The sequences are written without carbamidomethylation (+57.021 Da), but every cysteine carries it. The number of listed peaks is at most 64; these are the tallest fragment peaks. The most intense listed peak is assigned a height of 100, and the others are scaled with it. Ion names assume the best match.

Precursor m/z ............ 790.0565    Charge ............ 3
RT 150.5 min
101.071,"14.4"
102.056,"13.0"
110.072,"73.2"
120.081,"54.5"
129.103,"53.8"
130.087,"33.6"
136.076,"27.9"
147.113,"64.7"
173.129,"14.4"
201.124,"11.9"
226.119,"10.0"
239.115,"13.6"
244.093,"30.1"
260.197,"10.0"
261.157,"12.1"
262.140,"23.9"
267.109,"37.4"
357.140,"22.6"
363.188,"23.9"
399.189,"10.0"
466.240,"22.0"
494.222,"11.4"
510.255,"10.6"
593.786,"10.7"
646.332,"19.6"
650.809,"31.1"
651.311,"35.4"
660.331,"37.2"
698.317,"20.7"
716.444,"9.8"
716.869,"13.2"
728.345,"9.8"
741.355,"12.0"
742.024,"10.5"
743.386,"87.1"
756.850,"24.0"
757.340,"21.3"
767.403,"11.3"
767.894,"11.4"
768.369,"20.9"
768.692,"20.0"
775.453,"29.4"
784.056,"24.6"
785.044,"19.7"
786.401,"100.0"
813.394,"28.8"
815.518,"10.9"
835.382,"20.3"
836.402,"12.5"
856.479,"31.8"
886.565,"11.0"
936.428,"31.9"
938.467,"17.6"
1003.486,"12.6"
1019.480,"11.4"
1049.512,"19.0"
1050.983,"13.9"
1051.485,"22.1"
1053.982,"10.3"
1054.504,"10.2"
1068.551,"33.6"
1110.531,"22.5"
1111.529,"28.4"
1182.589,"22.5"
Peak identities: y1 +K at 147.113, y2 +D at 262.140, y3 +T at 363.188, y4 +M at 494.222, y6 +GF at 698.317, y7 +H at 835.382, y8 +T at 936.428, y9 +L at 1049.512, y10(2+) +H at 593.786, y12(2+) +GG at 650.809, y14(2+) +PD at 756.850, y15(2+) +L at 813.394, b7 at 743.386, b8 +L at 856.479, b10 +PD at 1068.551, b12 +GG at 1182.589, b13(2+) +H at 660.331, b14(2+) +L at 716.869, b15(2+) +T at 767.403, b19(2+) at 1003.486, b21(2+) +TD at 1111.529, y1-18 at 129.103, y1-17 at 130.087, p-18(3+) at 784.056, internal-TH at 239.115, immonium H at 110.072, immonium F at 120.081, y12(2+) M+1 at 651.311
First choice: GRIMGLDLPDGGHLTHGFMTDK
Assignment confidence: 99%
Mods: none | Elemental formula: C102H162N30O31S2 | Cleavages seen: 12 of 21 | Organism: Homo sapiens | Observed mass: 2367.148 Da | Residues the ladder does not order: G1-D7, P9-D10, G17-F18

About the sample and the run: Origin (species): Homo sapiens. Sample conditions: method: Q Exactive, LC-MS/MS. For these spectra the fragmentation method was HCD.